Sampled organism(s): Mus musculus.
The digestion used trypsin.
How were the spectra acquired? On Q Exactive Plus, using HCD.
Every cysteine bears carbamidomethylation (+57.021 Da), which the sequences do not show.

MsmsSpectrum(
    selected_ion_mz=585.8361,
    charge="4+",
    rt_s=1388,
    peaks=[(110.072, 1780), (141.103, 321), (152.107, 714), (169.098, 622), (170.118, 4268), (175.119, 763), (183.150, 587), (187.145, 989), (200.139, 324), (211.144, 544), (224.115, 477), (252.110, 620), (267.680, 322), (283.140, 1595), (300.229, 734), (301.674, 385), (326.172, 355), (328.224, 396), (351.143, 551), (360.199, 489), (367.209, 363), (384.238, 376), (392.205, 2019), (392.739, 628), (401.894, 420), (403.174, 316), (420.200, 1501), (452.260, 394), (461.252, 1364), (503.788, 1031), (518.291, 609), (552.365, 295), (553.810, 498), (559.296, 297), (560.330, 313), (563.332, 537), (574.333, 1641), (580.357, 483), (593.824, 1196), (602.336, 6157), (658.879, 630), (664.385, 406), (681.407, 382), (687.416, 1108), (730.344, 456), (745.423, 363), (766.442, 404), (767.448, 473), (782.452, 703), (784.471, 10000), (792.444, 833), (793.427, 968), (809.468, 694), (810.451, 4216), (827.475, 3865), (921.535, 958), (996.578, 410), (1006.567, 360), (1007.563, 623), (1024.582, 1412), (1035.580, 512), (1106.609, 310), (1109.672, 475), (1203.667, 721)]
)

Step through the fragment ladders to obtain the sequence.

A precursor at m/z 585.8361 with charge 4+ means a neutral mass of 2339.315 Da.

From the C-terminus, the y series, with water plus one proton (19.018) as its origin:
y1 175.119: +156.101 = R
y3 360.199: +185.080 = a gap that may be A + N, or G + Q (this step gives no order)
y4 461.252: +101.053 = T
y5 574.333: +113.081 = L/I
y6 687.416: +113.083 = L/I
y7 784.471: +97.055 = P
y8 921.535: +137.064 = H
y9 1035.580: +114.045 = N
y10 1106.609: +71.029 = A
y11 1203.667: +97.058 = P
How far from the last y ion to MH+? 1136.66 = a gap (residues unknown)

Reading the b ions from the N-terminus, with a proton (1.007) as the start:
b? 384.238: +383.231 = a gap (residues unknown)
b? 580.357: +196.119 = a gap that may be P + V (this step gives no order)
b? 681.407: +101.050 = T
b? 810.451: +129.044 = E
b? 1024.582: +214.131 = a gap that may be L/I + T (this step gives no order)

Joining the ladders at b 1024.582 and y 1203.667: 113.08 = L/I

Sequence with mass gaps: (383.231 Da)(196.119 Da)TE(214.131 Da)LPANHPLLT(185.080 Da)R. L stands for leucine or isoleucine, which have the same mass.

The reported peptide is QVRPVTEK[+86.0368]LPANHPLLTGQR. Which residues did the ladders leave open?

Gap 383.231 -> QVR (383.228)
Gap 196.119 -> PV (196.121)
Gap 214.131 -> K[+86.0368] (214.132)
Gap 185.080 -> GQ (185.080)
Its calculated mass is 2339.307 Da, and the precursor gives 2339.315.

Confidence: highly likely
Ions assigned: immonium H 110.072, int. PA-CO 141.103, int. PA 169.098, y(1) 175.119, int. LP-CO 183.150, a(2) 200.139, int. LP 211.144, int. NH-CO 224.115, int. NH 252.110, int. PAN 283.140, int. K[+86.0368]L-CO 300.229, int. K[+86.0368]L 328.224, y(3) 360.199, b(3)-NH3 367.209, b(3) 384.238, y(7)(2+) 392.739, y(11)(3+) 401.894, int. PANH 420.200, y(8)-H2O(2+) 452.260, y(4) 461.252, b(8)-H2O(2+) 503.788, y(9)(2+) 518.291, a(5) 552.365, y(10)(2+) 553.810, b(9)-H2O(2+) 560.330, b(5)-NH3 563.332, y(5) 574.333, b(5) 580.357, y(11)-NH3(2+) 593.824, y(11)(2+) 602.336, y(12)(2+) 658.879, b(6)-NH3 664.385, b(6) 681.407, y(6) 687.416, y(7)-NH3 767.448, a(7) 782.452, y(7) 784.471, b(7)-H2O 792.444, b(7)-NH3 793.427, b(7) 810.451, y(8) 921.535, b(8)-H2O 1006.567, b(8)-NH3 1007.563, b(8) 1024.582, y(9) 1035.580, y(10) 1106.609, y(11) 1203.667